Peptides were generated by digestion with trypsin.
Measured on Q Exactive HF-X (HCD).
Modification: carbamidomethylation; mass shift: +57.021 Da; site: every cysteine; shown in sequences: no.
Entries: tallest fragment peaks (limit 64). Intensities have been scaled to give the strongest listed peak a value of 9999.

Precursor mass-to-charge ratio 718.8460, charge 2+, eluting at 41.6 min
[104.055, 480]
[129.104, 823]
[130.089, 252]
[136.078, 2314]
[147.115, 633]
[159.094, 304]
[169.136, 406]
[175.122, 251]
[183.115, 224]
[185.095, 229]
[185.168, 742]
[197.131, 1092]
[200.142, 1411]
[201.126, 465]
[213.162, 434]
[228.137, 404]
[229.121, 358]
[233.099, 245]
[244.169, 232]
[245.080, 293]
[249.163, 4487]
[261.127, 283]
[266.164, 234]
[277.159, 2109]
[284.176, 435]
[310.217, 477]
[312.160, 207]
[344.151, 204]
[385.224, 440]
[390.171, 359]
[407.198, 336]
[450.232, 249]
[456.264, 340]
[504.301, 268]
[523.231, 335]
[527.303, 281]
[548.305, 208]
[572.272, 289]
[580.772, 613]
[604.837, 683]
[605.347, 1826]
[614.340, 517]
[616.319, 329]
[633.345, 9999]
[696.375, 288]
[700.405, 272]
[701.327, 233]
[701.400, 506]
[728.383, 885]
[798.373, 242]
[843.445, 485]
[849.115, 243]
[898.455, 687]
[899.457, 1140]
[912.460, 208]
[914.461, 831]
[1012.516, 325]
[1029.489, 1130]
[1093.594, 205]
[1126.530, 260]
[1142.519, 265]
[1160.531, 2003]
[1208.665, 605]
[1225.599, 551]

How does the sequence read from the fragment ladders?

The 2+ precursor at m/z 718.8460 corresponds to a neutral mass of 1435.677 Da.

The y series goes from the C-terminus, and its starting value is water plus a proton (19.018):
y1 147.115: +128.097 = K
y2 284.176: +137.061 = H
y3 385.224: +101.048 = T
y4 456.264: +71.040 = A
y5 527.303: +71.039 = A
y6 614.340: +87.037 = S
y7 728.383: +114.043 = N
y8 914.461: +186.078 = W
y9 1029.489: +115.028 = D
y10 1160.531: +131.042 = M
What is left from the last y ion to MH+: 276.15 = possibly L/I + Y

b ions: N-terminus first, starting mass one proton (1.007):
b2 277.159: +276.152 = possibly L/I + Y
b4 523.231: +246.072 = possibly D + M

Together the steps give [gap 276.152]MDWNSAATHK, with each open stretch written as its mass.

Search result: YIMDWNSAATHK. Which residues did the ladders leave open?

276.152: YI, 276.147 by calculation
Calculated mass 1435.655 Da; observed 1435.677 Da.

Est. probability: 0.99
Ion assignments: 147.115 = y1, 284.176 = y2, 385.224 = y3, 456.264 = y4, 527.303 = y5, 614.340 = y6, 728.383 = y7, 914.461 = y8, 1029.489 = y9, 1160.531 = y10, 580.772 = y10++, 277.159 = b2, 523.231 = b4, 129.104 = y1-H2O, 130.089 = y1-NH3, 266.164 = y2-H2O, 1142.519 = y10-H2O, 249.163 = a2, 104.055 = M immonium, 136.078 = Y immonium, 159.094 = W immonium